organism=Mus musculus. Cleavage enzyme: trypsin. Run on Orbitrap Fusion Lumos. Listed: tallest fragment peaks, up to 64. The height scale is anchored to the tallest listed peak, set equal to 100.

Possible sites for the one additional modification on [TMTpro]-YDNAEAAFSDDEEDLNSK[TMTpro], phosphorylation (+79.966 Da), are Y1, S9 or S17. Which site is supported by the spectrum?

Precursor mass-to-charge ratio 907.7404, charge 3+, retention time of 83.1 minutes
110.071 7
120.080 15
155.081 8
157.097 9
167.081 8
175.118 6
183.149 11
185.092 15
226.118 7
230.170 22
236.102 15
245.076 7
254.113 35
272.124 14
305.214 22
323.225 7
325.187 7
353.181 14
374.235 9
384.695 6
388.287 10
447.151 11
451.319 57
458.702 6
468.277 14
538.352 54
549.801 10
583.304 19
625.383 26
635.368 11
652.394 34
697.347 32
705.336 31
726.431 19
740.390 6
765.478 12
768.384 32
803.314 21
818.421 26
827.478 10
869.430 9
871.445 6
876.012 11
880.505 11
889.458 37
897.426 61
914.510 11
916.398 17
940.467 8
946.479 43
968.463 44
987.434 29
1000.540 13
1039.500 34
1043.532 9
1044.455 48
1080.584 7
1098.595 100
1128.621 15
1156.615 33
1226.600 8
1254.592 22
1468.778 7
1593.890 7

Putting the modification on S9 matches b5 at 897.426, b6 at 968.463 and b7 at 1039.500; putting it on Y1 does not. S9 accounts for y2 at 538.352, y3 at 652.394 and y4 at 765.478, which S17 cannot do. The modification lies on S9, hence [TMTpro]-YDNAEAAFS[Phospho]DDEEDLNSK[TMTpro].

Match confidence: almost certain, 99%
Labelled peaks:
| m/z | ion |
|---|---|
| 120.080 | imm F |
| 254.113 | internal-AEA-H2O |
| 272.124 | internal-AEA |
| 305.214 | intact tag |
| 374.235 | y4-H2O++ |
| 451.319 | y1 |
| 468.277 | b1 |
| 538.352 | y2 |
| 583.304 | b2 |
| 635.368 | y3-NH3 |
| 652.394 | y3 |
| 697.347 | b3 |
| 740.390 | a4 |
| 765.478 | y4 |
| 768.384 | b4 |
| 869.430 | a5 |
| 880.505 | y5 |
| 897.426 | b5 |
| 940.467 | a6 |
| 968.463 | b6 |
| 1039.500 | b7 |